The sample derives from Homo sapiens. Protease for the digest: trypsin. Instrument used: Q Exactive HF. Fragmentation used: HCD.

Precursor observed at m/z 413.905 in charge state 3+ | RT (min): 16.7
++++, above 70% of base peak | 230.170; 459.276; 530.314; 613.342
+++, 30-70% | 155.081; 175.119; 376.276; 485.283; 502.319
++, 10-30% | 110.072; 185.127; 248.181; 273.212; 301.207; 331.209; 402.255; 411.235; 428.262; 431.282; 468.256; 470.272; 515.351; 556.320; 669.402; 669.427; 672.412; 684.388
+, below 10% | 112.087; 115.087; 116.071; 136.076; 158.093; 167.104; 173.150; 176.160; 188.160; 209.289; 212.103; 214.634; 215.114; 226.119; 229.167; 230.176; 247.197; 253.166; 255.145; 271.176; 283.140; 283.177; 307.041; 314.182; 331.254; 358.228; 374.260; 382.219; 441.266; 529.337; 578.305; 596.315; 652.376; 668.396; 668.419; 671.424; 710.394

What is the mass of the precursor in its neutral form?
(m/z − 1.00728) × 3 = 1238.693 Da.

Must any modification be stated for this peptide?
Yes, the peptide carries a TMT 6/10/11-plex tag on the N-terminus.

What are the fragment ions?
* 175.119 = y(1) +R
* 331.209 = y(3) +GV
* 428.262 = y(4) +P
* 214.634 = y(4)²⁺
* 485.283 = y(5) +G
* 556.320 = y(6) +A
* 613.342 = y(7) +G
* 710.394 = y(8) +P
* 301.207 = b(1) +[+229.1629]-A
* 402.255 = b(2) +T
* 459.276 = b(3) +G
* 530.314 = b(4) +A
* 684.388 = b(6) +PG
* 158.093 = y(1)-NH3
* 314.182 = y(3)-NH3
* 411.235 = y(4)-NH3
* 468.256 = y(5)-NH3
* 596.315 = y(7)-NH3
* 441.266 = b(3)-H2O
* 273.212 = a(1)
* 374.260 = a(2)
* 431.282 = a(3)
* 502.319 = a(4)
* 155.081 = PG internal
* 212.103 = GPG internal
* 226.119 = GAP internal
* 283.140 = GAPG internal
* 112.087 = R-NH3 immonium
* 230.170 = tag ion

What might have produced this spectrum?
[+229.1629]-ATGAPGAGPGVR
Confidence: 99%

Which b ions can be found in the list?
b1, b2, b3, b4 and b6.

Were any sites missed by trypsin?
None present.

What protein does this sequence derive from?
Sterol 26-hydroxylase, mitochondrial (CYP27A1, Q02318), residues 40 to 51.

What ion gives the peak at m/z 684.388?
You are looking at b(6) at m/z 684.388, which corresponds to the first 6 residues (ATGAPG), charge 1+.